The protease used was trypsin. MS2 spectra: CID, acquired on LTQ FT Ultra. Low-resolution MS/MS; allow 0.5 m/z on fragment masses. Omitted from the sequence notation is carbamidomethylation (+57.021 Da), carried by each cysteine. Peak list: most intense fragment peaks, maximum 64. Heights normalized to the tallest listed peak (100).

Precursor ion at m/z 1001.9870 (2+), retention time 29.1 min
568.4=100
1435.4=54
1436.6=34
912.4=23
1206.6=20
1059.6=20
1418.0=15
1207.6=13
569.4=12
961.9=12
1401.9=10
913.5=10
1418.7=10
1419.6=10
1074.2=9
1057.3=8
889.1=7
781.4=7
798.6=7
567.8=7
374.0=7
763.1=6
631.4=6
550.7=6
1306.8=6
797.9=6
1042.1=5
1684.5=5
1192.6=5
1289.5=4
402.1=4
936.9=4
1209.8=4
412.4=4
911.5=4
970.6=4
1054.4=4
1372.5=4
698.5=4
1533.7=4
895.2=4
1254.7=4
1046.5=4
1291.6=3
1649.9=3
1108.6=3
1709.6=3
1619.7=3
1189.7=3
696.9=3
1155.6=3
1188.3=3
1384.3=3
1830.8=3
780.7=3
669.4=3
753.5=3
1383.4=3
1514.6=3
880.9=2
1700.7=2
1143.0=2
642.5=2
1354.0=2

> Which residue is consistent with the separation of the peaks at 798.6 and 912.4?
The separation is 113.8, consistent with asparagine (N) at residue mass 114.0.

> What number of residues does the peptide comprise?
A total of 18 residues.

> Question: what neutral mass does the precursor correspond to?
2001.959 Da = 2 × (m/z − 1.00728).

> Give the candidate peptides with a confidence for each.
LLQDNNVM(ox)FNTEPPAGAR
Assignment confidence: confident, 99%
Next best: n/a

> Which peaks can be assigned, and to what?
y6 568.4; y6 13C 569.4; b6 698.5; y8-NH3 781.4; y8 798.6; y16^2+ 889.1; y9 912.4; y9 13C 913.5; y10 1059.6; y11-NH3 1189.7; y11 1206.6; y11 13C 1207.6; b11-NH3 1289.5; b11 1306.8; y13-H2O 1401.9; b12-NH3 1418.7; b12 1435.4; y14 1533.7; b15 1700.7

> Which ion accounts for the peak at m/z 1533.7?
Peak at m/z 1533.7, assigned y14: the last 14 residues (NNVMFNTEPPAGAR), charge 1+.

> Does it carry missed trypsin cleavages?
No site was missed.

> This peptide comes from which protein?
E3 ubiquitin-protein ligase RNF31 (RNF31, Q96EP0), residues 945 to 962.

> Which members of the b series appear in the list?
b6, b11, b12 and b15.